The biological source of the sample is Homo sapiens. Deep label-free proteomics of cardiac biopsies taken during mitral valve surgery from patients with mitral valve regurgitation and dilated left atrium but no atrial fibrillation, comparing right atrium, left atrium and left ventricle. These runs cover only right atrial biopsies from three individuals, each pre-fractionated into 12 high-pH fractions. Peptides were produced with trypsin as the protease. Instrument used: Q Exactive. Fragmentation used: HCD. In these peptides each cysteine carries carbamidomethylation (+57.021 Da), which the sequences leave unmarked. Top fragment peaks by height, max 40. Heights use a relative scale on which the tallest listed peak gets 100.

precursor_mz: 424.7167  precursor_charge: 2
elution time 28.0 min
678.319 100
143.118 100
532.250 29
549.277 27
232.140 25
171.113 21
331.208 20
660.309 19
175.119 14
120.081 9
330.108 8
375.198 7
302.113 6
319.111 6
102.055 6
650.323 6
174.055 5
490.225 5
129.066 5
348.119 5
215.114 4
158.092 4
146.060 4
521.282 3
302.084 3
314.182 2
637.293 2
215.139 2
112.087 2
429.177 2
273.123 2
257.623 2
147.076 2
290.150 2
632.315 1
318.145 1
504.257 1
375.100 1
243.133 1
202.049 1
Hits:
1. GLEW[Dioxidation]VGR, 90%
Calculated mass: 847.4188 Da; Mass error: +0.0 ppm; Intensity explained: 84%; Cleavages seen: 5 of 6; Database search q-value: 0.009; Order taken from the database: G1-L2
Ions assigned: 678.319 [y5], 143.118 [a2], 532.250 [y4-NH3], 549.277 [y4], 232.140 [y2], 171.113 [b2], 331.208 [y3], 660.309 [y5-H2O], 175.119 [y1], 330.108 [int EW[Dioxidation]-H2O], 102.055 [imm(E)], 348.119 [int EW[Dioxidation]], 215.114 [y2-NH3], 158.092 [y1-NH3], 314.182 [y3-NH3], 215.139 [int LE-CO], 112.087 [imm(R-NH3)], 290.150 [int W[Dioxidation]V-CO], 318.145 [int W[Dioxidation]V], 243.133 [int LE]